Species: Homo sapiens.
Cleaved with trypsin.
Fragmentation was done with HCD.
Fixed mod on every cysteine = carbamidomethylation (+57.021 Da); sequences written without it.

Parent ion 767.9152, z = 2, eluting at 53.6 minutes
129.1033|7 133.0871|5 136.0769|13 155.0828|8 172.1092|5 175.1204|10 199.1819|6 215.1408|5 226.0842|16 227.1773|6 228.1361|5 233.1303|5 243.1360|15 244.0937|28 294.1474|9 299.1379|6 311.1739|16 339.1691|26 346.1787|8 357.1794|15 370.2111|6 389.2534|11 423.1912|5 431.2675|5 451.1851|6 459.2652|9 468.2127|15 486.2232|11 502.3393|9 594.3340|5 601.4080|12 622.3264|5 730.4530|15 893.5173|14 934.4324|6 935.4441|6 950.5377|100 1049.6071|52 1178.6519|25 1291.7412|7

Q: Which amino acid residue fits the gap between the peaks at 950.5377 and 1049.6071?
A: Spacing 99.0694 -> valine (V), residue mass 99.0684.

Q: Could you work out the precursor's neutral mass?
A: 1533.816 Da = 2 × (m/z − 1.00728).

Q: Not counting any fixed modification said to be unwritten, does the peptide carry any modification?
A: No.

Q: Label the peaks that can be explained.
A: 175.1204 -> y1 +R | 389.2534 -> y3 +TI | 502.3393 -> y4 +L | 601.4080 -> y5 +V | 730.4530 -> y6 +E | 893.5173 -> y7 +Y | 950.5377 -> y8 +G | 1049.6071 -> y9 +V | 1178.6519 -> y10 +E | 1291.7412 -> y11 +L | 244.0937 -> b2 +EN | 357.1794 -> b3 +L | 486.2232 -> b4 +E | 226.0842 -> b2-H2O | 339.1691 -> b3-H2O | 468.2127 -> b4-H2O | 215.1408 -> int LT | 228.1361 -> int NL | 243.1360 -> int LE | 136.0769 -> Imm-Y

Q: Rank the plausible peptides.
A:
1) ENLEVGYEVLTIR: 99%

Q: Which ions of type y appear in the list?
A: y1, y3, y4, y5, y6, y7, y8, y9, y10 and y11.

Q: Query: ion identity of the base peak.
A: Peak at m/z 950.5377, assigned y8: the last 8 residues (GYEVLTIR), charge 1+.

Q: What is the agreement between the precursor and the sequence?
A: We calculate m/z 767.9092, so the error is +7.8 ppm.